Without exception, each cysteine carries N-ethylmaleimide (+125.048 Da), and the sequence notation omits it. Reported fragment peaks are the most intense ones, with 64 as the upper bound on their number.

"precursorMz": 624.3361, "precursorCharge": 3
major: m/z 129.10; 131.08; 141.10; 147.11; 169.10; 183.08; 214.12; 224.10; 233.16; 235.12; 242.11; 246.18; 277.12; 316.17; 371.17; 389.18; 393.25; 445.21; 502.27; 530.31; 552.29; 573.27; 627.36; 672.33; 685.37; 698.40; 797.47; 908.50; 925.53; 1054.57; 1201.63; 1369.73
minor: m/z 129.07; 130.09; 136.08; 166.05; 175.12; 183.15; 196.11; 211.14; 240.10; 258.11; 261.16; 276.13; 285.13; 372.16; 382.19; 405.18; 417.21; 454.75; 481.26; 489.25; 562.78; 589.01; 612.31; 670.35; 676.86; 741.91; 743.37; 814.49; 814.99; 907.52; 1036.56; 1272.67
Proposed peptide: [Acetyl]-AQFLPAFEQVAPHFVK
Confidence: very likely, 85%
PTMs: acetylation on the N-terminus
Chemical formula: C91H131N21O22
Precursor error: +4.7 ppm
Backbone bonds with an ion: 14 of 15
From protein: FI07923p (Karybeta3, Q9VN44)
Position in protein: 856-871
Protein's organism: Drosophila melanogaster
Neutral mass: 1869.986 Da
Order not fixed by the main ion series: A1-Q2
Peak labels:
b2 242.11
y12²⁺ 685.37
y5 627.36
b3 389.18
y6 698.40
y7 797.47
b2-H2O 224.10
internal PA 169.10
internal PAFE 445.21
b4 502.27
y9 1054.57
b3-H2O 371.17
internal PAF 316.17
y8 925.53
internal FL-CO 233.16
internal PAFEQ 573.27
y10 1201.63
y12 1369.73
internal PH 235.12
y1 147.11
y3 393.25
internal PA-CO 141.10
y8-NH3 908.50
y1-H2O 129.10
y4 530.31
y2 246.18
internal FE 277.12
internal PAFEQV 672.33
a2 214.12
y13²⁺ 741.91
y11 1272.67
b6 670.35
internal PHF 382.19
y1-NH3 130.09
internal EQ-H2O 240.10
internal LP-CO 183.15
b3-NH3 372.16
internal FL 261.16
internal EQ 258.11
internal PHFV 481.26
internal HF 285.13
y12-NH3²⁺ 676.86
internal LP 211.14
internal FEQ 405.18
internal QF 276.13
y8-NH3²⁺ 454.75
y9-H2O 1036.56

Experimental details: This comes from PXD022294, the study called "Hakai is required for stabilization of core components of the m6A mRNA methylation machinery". Species of origin: Drosophila melanogaster. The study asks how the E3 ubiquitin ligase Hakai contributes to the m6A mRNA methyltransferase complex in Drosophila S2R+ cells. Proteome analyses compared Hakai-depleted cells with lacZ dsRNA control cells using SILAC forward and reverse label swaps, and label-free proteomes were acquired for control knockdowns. Experimental condition: strain: S2R+; material: cells; genotype: control knockdown (lacZ dsRNA). Digestion was done with trypsin. Instrument used: Q Exactive Plus. Fragmentation used: HCD.